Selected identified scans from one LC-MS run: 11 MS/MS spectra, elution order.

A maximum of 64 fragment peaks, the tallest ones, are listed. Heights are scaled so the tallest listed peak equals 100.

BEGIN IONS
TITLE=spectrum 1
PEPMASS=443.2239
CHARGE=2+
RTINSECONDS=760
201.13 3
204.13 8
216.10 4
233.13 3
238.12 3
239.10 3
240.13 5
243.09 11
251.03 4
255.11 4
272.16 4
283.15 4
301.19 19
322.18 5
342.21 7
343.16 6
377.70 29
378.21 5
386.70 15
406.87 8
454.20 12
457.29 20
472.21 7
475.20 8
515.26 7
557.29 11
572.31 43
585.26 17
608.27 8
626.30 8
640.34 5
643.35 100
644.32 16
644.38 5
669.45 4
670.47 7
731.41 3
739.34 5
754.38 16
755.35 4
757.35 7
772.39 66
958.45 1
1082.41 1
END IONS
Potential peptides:
1) [+42.0106]-AEADRPGK [99%]
Fragment ions:
* 204.13 = y2
* 301.19 = y3
* 457.29 = y4
* 572.31 = y5
* 643.35 = y6
* 322.18 = y6²⁺
* 772.39 = y7
* 386.70 = y7²⁺
* 243.09 = b2
* 585.26 = b5
* 739.34 = b7
* 754.38 = y7-H2O
* 755.35 = y7-NH3
* 377.70 = y7-H2O²⁺
* 472.21 = internal EADR

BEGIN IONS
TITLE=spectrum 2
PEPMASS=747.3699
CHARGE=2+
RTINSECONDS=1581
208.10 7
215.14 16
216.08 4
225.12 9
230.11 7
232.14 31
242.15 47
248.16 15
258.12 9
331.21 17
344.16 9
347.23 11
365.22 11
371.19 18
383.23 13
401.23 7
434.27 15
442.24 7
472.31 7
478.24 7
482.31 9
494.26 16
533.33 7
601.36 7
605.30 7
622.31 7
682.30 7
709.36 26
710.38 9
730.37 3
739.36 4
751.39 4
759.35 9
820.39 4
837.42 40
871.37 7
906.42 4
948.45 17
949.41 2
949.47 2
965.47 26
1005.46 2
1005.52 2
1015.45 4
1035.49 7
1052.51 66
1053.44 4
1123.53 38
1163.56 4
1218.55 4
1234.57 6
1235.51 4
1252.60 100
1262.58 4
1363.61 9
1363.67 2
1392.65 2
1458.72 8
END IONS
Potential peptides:
1) IQEASQQSQYVGR [99%]
Fragment ions:
* 232.14 = y2
* 331.21 = y3
* 494.26 = y4
* 622.31 = y5
* 709.36 = y6
* 837.42 = y7
* 965.47 = y8
* 1052.51 = y9
* 1123.53 = y10
* 1252.60 = y11
* 242.15 = b2
* 371.19 = b3
* 442.24 = b4
* 1262.58 = b11
* 605.30 = y5-NH3
* 820.39 = y7-NH3
* 948.45 = y8-NH3
* 1035.49 = y9-NH3
* 1234.57 = y11-H2O
* 1363.61 = y12-NH3
* 225.12 = b2-NH3

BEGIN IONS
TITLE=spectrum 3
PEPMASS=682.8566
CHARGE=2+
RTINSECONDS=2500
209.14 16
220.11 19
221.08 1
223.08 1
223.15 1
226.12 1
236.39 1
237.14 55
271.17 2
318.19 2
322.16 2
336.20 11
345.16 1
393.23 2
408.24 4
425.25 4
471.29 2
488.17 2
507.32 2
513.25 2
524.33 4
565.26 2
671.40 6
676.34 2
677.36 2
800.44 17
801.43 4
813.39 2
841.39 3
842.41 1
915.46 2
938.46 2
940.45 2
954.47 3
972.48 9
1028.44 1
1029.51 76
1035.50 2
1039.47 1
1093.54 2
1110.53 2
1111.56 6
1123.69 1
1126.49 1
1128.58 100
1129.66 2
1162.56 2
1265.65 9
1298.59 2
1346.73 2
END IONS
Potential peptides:
1) VHVGGDEFVHLR [99%]
Fragment ions:
* 524.33 = y4
* 671.40 = y5
* 800.44 = y6
* 915.46 = y7
* 972.48 = y8
* 1029.51 = y9
* 1128.58 = y10
* 1265.65 = y11
* 237.14 = b2
* 336.20 = b3
* 393.23 = b4
* 565.26 = b6
* 841.39 = b8
* 940.45 = b9
* 271.17 = y2-NH3
* 408.24 = y3-NH3
* 954.47 = y8-H2O
* 1111.56 = y10-NH3
* 318.19 = b3-H2O
* 209.14 = a2
* 813.39 = a8

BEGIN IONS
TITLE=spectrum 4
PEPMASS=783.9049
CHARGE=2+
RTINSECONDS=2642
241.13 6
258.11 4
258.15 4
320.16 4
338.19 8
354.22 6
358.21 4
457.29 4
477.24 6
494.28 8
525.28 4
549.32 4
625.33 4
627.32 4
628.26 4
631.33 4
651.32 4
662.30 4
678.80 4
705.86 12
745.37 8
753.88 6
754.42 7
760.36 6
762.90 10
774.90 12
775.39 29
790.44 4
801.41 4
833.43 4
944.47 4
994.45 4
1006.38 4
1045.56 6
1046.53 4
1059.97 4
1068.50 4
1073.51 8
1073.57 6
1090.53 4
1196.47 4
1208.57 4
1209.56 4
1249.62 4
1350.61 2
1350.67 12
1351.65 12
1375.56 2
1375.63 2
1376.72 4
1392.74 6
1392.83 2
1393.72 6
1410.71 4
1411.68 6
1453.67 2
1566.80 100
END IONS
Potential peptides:
1) TRLEMEIAEYRR [90%]
Fragment ions:
* 494.28 = y3
* 631.33 = b5
* 760.36 = b6
* 944.47 = b8
* 1073.51 = b9
* 241.13 = b2-NH3
* 354.22 = b3-NH3
* 774.90 = parent-H2O²⁺
* 775.39 = parent-NH3²⁺
* 1566.80 = parent

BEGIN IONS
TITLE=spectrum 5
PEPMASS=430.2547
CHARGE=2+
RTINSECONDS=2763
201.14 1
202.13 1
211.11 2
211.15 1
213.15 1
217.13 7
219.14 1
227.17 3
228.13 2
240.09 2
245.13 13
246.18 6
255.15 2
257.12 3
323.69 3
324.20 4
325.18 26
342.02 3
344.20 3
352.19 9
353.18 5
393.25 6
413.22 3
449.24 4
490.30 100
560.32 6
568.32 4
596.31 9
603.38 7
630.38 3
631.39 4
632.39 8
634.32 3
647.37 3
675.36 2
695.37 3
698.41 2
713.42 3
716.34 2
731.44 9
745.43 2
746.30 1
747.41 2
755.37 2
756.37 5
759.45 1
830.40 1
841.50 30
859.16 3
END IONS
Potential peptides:
1) QGAIPFVK [99%]
Fragment ions:
* 246.18 = y2
* 393.25 = y3
* 490.30 = y4
* 603.38 = y5
* 731.44 = y7
* 257.12 = b3
* 352.19 = b4-H2O
* 353.18 = b4-NH3
* 449.24 = b5-H2O
* 596.31 = b6-H2O

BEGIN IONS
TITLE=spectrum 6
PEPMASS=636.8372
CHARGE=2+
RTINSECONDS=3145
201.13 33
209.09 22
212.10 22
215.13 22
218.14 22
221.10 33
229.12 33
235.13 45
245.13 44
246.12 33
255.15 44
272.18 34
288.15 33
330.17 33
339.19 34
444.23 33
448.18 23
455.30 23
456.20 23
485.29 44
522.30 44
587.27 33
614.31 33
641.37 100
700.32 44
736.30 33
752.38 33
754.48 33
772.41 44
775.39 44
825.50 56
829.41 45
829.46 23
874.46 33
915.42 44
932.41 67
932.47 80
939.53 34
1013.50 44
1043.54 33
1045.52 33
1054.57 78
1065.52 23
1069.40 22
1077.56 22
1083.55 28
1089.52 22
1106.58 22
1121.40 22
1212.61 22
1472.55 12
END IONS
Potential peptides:
1) AFDNALGVNVPR [90%]
Fragment ions:
* 485.29 = y4
* 641.37 = y6
* 825.50 = y8
* 939.53 = y9
* 1054.57 = y10
* 448.18 = b4
* 255.15 = y2-NH3

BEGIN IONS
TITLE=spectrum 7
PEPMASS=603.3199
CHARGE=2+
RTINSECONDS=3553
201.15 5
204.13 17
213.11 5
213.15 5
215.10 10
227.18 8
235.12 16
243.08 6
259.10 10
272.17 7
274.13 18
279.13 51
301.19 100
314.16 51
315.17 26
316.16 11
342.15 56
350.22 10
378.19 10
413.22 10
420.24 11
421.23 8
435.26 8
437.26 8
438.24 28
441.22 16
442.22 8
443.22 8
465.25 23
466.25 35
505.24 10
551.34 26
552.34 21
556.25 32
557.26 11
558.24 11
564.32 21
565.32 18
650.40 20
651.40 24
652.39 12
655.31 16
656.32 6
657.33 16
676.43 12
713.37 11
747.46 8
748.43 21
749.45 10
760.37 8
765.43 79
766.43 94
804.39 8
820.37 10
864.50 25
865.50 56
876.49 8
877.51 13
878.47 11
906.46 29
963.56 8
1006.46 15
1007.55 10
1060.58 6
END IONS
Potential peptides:
1) [-17.0265]-QMVVDVLHPGK [99%]
Fragment ions:
* 204.13 = y2
* 301.19 = y3
* 438.24 = y4
* 650.40 = y6
* 765.43 = y7
* 864.50 = y8
* 963.56 = y9
* 243.08 = b2
* 342.15 = b3
* 441.22 = b4
* 556.25 = b5
* 655.31 = b6
* 413.22 = a4
* 350.22 = internal VLH

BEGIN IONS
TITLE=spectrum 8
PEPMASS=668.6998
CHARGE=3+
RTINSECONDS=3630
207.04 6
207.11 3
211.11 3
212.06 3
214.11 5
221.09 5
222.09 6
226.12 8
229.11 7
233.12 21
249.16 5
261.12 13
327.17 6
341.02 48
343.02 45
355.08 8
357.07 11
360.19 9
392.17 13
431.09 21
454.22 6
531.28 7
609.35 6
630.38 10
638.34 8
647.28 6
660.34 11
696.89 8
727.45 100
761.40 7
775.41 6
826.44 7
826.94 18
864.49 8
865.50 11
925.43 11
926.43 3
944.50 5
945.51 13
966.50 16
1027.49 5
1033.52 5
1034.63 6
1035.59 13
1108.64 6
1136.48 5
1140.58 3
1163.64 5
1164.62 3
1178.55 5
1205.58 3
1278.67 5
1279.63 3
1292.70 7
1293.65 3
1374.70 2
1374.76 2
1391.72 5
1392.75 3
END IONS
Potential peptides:
1) [-17.0265]-QLKPYVEEGLHPQTIIR [90%]
Fragment ions:
* 630.38 = y5
* 727.45 = y6
* 864.49 = y7
* 1034.63 = y9
* 1163.64 = y10
* 1292.70 = y11
* 826.44 = y14²⁺
* 1140.58 = b10
* 1374.70 = b12
* 638.34 = y11-NH3²⁺
* 1374.76 = y12-NH3
* 207.11 = b2-H2O

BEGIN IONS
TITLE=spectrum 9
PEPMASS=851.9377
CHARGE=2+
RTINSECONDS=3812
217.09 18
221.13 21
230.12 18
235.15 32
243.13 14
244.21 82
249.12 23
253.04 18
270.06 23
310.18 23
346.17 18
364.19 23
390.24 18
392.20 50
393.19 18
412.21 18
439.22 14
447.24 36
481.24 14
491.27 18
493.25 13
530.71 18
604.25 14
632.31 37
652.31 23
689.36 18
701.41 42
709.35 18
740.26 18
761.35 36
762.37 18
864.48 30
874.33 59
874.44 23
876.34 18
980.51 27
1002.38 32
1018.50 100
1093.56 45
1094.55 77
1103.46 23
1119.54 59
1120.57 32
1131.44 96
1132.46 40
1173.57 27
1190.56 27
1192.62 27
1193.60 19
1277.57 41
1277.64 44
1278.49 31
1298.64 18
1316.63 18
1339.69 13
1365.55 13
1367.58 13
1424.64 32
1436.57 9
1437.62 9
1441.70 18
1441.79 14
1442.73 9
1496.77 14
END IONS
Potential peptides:
1) YVTFVNDYPLTVSGK [90%]
Fragment ions:
* 390.24 = y4
* 701.41 = y7
* 864.48 = y8
* 1093.56 = y10
* 1192.62 = y11
* 1339.69 = y12
* 364.19 = b3
* 346.17 = b3-H2O
* 493.25 = b4-H2O
* 235.15 = a2

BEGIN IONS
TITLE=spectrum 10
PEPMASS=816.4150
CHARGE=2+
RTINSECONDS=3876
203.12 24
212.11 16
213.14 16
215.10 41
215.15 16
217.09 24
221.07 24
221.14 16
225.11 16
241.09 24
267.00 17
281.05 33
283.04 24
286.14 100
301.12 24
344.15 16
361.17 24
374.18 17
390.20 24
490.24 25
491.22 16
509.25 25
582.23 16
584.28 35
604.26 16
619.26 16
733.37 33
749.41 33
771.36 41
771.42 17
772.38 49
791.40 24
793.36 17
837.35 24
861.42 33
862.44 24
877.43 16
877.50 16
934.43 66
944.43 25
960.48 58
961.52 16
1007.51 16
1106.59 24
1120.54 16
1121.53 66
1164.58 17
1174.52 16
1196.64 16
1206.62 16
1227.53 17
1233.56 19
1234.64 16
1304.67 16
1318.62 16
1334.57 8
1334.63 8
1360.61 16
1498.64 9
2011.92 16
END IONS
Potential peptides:
1) VDAILC[+57.0215]VAGGWAGGSAK [90%]
Fragment ions:
* 733.37 = y8
* 861.42 = y10
* 960.48 = y11
* 1120.54 = y12
* 215.10 = b2
* 286.14 = b3
* 771.42 = b7
* 772.38 = y9-H2O

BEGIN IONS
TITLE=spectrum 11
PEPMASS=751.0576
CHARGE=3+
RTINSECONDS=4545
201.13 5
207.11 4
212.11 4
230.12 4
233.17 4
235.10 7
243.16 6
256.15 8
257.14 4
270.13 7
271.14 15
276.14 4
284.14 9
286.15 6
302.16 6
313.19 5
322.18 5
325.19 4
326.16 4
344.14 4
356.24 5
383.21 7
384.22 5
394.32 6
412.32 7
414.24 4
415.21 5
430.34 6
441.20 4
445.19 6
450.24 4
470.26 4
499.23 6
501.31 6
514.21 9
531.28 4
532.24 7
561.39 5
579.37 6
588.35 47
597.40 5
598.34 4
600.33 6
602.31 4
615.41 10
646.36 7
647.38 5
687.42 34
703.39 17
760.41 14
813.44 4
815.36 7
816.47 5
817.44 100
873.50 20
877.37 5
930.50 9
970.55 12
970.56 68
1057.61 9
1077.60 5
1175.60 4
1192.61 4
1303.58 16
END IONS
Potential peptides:
1) GAAAIFATQLDDFLGGGPVQFR [90%]
Fragment ions:
* 450.24 = y3
* 646.36 = y5
* 703.39 = y6
* 760.41 = y7
* 817.44 = y8
* 930.50 = y9
* 1077.60 = y10
* 1192.61 = y11
* 271.14 = b4
* 384.22 = b5
* 1175.60 = y11-NH3
* 813.44 = b9-H2O
* 344.14 = internal LDD

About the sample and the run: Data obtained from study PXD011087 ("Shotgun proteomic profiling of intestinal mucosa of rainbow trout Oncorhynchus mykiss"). The origin of the sample is Oncorhynchus mykiss. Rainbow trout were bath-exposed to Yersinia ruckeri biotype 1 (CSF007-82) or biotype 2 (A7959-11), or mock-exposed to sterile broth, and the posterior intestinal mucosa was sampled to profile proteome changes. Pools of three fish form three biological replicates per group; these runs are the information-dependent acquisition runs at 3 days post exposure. The sample was digested using trypsin. Analysis was carried out on TripleTOF 5600.